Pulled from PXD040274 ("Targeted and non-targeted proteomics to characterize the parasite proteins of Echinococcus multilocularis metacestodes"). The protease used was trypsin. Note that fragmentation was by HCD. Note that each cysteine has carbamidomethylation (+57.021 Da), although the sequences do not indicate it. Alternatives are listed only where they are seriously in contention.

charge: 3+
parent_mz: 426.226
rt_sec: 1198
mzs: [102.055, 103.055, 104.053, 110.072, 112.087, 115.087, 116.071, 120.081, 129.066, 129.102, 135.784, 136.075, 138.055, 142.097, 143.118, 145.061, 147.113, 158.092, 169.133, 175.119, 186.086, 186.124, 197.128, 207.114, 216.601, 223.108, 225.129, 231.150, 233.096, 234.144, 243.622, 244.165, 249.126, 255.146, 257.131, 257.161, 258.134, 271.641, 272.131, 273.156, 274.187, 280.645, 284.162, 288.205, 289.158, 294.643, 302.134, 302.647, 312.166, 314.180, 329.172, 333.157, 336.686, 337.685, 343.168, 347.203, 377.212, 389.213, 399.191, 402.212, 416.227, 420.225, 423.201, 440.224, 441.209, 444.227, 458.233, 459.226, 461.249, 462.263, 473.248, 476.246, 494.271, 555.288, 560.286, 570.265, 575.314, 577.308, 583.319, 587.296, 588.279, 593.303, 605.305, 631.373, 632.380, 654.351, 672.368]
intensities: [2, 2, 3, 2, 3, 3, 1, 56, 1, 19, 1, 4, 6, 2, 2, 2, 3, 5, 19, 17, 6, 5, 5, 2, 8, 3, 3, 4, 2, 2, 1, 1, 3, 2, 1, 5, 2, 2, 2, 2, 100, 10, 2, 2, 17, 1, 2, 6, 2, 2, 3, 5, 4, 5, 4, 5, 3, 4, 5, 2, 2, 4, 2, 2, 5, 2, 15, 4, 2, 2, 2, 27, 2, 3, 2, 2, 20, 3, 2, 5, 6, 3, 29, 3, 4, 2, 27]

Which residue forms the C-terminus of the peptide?
That is arginine (R).

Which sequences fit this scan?
SGKGQFPVSDVR [99%]

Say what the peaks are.
| m/z | ion |
|---|---|
| 112.087 | R-NH3 immonium |
| 120.081 | F immonium |
| 145.061 | b2 |
| 158.092 | y1-NH3 |
| 169.133 | PV-CO internal |
| 175.119 | y1 |
| 186.086 | GQ internal |
| 186.124 | GK internal |
| 197.128 | PV internal |
| 255.146 | b3-H2O |
| 257.161 | y2-NH3 |
| 273.156 | b3 |
| 274.187 | y2 |
| 284.162 | PVS internal |
| 294.643 | b6-NH3++ |
| 302.134 | VSD internal |
| 312.166 | b4-H2O |
| 314.180 | KGQ internal |
| 333.157 | GQF internal |
| 336.686 | y6++ |
| 343.168 | b7-NH3++ |
| 389.213 | y3 |
| 420.225 | prec-H2O+++ |
| 440.224 | b5-H2O |
| 441.209 | b5-NH3 |
| 458.233 | b5 |
| 461.249 | KGQF internal |
| 476.246 | y4 |
| 575.314 | y5 |
| 577.308 | a6 |
| 587.296 | b6-H2O |
| 588.279 | b6-NH3 |
| 605.305 | b6 |
| 654.351 | y6-H2O |
| 672.368 | y6 |